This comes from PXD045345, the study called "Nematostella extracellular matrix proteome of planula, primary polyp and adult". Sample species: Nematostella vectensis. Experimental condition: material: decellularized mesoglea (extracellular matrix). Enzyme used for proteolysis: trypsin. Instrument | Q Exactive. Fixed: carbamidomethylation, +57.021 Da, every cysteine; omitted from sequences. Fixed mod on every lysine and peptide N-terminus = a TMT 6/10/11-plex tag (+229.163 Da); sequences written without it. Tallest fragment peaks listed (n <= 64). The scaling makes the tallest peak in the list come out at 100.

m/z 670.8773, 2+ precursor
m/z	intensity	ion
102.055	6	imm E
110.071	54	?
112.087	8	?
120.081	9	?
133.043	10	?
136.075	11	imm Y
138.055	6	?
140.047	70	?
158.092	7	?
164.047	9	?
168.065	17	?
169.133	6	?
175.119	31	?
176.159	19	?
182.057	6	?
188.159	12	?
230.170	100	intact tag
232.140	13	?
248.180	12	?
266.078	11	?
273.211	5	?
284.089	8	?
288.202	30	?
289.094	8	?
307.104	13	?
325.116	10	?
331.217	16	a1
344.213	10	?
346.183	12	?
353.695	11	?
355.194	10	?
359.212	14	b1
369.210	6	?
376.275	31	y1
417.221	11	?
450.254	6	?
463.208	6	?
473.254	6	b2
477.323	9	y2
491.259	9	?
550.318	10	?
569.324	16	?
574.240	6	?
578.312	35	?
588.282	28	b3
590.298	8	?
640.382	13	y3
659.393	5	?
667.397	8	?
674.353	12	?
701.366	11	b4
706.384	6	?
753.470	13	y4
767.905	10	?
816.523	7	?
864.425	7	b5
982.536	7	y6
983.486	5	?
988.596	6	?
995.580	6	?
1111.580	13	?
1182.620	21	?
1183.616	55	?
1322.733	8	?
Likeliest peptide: ENDIYTK
Certainty: 0.99
Also possible: none
Modifications: only the fixed ones; Theoretical neutral mass: 1339.7389 Da; Precursor mass error: +0.8 ppm; Matched intensity: 28%; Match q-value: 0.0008; From protein: Tetraspanin (NEMVEDRAFT_v1g236446, A7RLE8); Position in protein: 187-193; Organism: Nematostella vectensis; Observed mass: 1339.740 Da; Residues the ladder does not order: none